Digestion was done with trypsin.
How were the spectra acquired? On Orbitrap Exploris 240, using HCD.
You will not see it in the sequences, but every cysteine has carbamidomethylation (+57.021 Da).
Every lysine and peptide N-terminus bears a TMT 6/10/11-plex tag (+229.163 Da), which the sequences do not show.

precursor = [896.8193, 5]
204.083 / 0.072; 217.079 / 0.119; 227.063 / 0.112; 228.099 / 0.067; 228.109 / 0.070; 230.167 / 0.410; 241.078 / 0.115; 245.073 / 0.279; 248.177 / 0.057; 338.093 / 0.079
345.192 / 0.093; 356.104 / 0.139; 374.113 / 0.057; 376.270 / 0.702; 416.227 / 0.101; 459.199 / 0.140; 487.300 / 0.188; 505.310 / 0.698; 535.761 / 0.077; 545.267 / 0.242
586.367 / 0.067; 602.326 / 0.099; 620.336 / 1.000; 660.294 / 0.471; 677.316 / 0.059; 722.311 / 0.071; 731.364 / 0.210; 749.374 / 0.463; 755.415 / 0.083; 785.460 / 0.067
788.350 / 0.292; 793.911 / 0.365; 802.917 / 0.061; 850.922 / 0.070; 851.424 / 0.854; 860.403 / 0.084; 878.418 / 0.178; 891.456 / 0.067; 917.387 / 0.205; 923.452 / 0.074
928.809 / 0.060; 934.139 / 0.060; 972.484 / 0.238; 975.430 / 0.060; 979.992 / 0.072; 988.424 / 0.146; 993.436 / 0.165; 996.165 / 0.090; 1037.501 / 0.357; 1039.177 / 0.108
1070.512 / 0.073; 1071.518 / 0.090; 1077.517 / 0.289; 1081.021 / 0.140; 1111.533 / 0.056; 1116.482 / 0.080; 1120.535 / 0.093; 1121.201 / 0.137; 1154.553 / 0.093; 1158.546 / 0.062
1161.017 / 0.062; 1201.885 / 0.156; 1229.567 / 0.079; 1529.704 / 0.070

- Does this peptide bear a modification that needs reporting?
  No.

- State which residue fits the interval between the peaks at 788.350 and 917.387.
  The two peaks differ by 129.037; this matches glutamate (E), residue mass 129.043.

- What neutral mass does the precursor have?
  A neutral mass of 4479.060 Da follows from (m/z − 1.00728) × 5.

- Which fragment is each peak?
  217.079 is ED-CO internal; 227.063 is ED-H2O internal; 230.167 is cleaved tag; 245.073 is ED internal; 345.192 is b1; 356.104 is EDE-H2O internal; 374.113 is EDE internal; 376.270 is y1; 416.227 is b2; 487.300 is y2-H2O; 505.310 is y2; 545.267 is b3; 602.326 is y3-H2O; 620.336 is y3; 660.294 is b4; 731.364 is y4-H2O; 749.374 is y4; 755.415 is PGKQD internal; 788.350 is b5; 793.911 is b10^2; 860.403 is y5-H2O; 878.418 is y5; 917.387 is b6; 975.430 is y6-H2O; 988.424 is b7; 993.436 is y6; 1071.518 is b16-H2O^2; 1116.482 is b8; 1120.535 is b17-NH3^2; 1161.017 is y16^2; 1229.567 is b9

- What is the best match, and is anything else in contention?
  DAEDQEAQLKNGSLDSPGKQDAEDEEDEEDEK, 99%

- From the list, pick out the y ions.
  y1, y2, y3, y4, y5, y6 and y16.